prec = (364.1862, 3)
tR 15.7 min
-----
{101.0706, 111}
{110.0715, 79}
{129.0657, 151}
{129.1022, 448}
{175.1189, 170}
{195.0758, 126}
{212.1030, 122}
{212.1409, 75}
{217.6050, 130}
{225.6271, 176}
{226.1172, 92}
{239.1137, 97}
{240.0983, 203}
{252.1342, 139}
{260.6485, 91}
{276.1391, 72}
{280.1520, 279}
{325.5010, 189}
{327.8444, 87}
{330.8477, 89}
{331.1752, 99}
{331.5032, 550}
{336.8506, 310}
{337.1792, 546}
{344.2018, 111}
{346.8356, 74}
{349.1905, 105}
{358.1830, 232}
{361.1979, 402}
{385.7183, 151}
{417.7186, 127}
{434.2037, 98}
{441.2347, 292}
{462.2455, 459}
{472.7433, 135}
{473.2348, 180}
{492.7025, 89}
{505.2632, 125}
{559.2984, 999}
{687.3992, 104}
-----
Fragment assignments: y4 at 559.2984 | y3 at 462.2455 | y2 at 361.1979 | y4 2+ at 280.1520 | prec-H2O 3+ at 358.1830 | b2-NH3 at 240.0983 | y7-NH3 2+ at 473.2348 | y1 at 175.1189 | y6-CH4SO 2+ at 385.7183 | y7-H2O 2+ at 472.7433 | y6 2+ at 417.7186 | y5 2+ at 344.2018 | a1 at 101.0706 | y5 at 687.3992 | b2-H2O at 239.1137 | internal M[Oxidation]K at 276.1391
Top hit: QQM[Oxidation]KPTWR 0.99
Calculated mass: 1089.5389 Da | Taxon: Homo sapiens | Residues the ladder does not order: none

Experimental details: The material is from Homo sapiens. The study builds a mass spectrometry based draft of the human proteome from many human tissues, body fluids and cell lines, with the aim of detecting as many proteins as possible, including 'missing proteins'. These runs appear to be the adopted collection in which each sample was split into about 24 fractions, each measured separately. Proteolysis: trypsin. Peptides were fragmented with HCD.